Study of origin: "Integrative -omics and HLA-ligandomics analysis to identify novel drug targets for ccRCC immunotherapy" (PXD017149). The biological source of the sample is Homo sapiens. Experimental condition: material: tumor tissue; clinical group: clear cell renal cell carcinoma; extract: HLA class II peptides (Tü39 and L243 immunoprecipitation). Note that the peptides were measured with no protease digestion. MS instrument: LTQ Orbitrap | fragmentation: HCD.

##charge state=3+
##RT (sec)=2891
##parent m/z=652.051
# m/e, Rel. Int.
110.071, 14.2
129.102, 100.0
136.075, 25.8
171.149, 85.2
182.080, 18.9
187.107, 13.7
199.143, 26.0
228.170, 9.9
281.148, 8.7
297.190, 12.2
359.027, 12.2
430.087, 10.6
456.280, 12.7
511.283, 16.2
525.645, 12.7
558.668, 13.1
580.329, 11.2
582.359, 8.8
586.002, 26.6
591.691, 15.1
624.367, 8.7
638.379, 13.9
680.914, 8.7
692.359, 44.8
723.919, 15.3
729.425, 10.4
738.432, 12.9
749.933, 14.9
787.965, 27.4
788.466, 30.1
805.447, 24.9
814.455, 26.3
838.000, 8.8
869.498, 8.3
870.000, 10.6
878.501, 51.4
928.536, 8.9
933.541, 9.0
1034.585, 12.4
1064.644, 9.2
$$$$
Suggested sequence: VVKEITIHTKLPAKDVY (99%)
Modifications: none
Intensity explained: 57%
Backbone bonds with an ion: 9 of 16
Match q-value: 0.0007
Order not shown by the fragments: I5-H8, P12-D15
Identified fragments: 110.071 = H immonium, 136.075 = Y immonium, 171.149 = a2, 182.080 = y1, 199.143 = b2, 228.170 = int. VK, 281.148 = y2, 297.190 = int. PAK, 456.280 = b4, 511.283 = int. PAKDV, 586.002 = y15+++, 692.359 = y6, 749.933 = y13++, 805.447 = y7, 814.455 = y14++, 869.498 = y15-H2O++, 870.000 = y15-H2O++ iso1, 878.501 = y15++, 933.541 = y8, 1034.585 = y9